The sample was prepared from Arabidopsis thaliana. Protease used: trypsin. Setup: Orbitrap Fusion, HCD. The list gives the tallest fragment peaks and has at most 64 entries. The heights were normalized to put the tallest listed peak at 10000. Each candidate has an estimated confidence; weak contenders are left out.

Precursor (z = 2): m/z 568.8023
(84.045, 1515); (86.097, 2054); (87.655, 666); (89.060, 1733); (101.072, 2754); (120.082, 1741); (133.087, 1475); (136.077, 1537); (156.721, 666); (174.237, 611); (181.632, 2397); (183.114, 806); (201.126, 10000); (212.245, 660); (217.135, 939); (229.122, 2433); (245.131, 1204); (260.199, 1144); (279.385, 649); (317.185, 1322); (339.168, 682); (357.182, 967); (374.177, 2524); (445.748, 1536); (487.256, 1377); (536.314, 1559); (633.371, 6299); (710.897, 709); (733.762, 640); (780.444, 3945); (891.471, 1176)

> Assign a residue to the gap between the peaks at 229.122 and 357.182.
Gap 128.060: glutamine (Q), residue mass 128.059.

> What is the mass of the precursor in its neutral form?
1135.590 Da, found by subtracting 1.00728 from the m/z and multiplying the difference by 2.

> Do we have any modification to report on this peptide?
No, none.

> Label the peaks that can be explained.
y2: 260.199
y4: 536.314
y5: 633.371
y5++: 317.185
y6: 780.444
b2: 229.122
b3: 357.182
y7-NH3: 891.471
y7-H2O++: 445.748
b3-H2O: 339.168
a2: 201.126
int(FP-CO): 217.135
int(FP): 245.131
int(PFE): 374.177
imm(E-H2O): 84.045
imm(L/I): 86.097
imm(Q): 101.072
imm(F): 120.082

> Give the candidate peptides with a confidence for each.
1) DLQFPFELK	99%